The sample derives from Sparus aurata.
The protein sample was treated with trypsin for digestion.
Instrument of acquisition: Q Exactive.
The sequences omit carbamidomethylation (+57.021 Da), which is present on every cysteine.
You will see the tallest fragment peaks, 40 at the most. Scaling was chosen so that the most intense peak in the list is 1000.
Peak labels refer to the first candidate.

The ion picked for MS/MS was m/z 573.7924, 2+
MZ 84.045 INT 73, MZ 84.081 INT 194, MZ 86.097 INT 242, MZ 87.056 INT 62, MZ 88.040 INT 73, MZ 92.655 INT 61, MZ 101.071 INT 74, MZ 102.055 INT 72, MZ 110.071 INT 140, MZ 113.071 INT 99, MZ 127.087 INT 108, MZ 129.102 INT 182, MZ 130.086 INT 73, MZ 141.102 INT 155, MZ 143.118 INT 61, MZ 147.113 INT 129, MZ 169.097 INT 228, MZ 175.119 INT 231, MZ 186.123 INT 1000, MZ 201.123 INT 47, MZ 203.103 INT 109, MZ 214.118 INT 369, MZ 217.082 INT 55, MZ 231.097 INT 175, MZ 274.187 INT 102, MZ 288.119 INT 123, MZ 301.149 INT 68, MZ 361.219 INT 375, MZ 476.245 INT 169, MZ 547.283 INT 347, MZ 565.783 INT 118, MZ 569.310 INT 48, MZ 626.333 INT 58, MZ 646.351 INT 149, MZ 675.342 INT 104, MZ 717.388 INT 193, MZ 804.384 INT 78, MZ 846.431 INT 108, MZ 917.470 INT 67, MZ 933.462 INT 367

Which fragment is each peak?
immonium E-H2O at 84.045 | a1 at 87.056 | immonium E at 102.055 | y1 at 175.119 | a2 at 186.123 | b2 at 214.118 | int(SE) at 217.082 | y2 at 274.187 | int(SEA) at 288.119 | b3 at 301.149 | y3 at 361.219 | y4 at 476.245 | y5 at 547.283 | y6 at 646.351 | y7 at 717.388 | y8 at 846.431 | y9 at 933.462

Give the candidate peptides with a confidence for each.
NVSEAVAN(deam)SVR, 99%

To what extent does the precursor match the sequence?
The calculated m/z equals 573.7911; accordingly, the error equals +2.2 ppm.

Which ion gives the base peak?
The peak at m/z 186.123 is the ion a2, which here means the first 2 residues (NV), charge 1+, minus CO.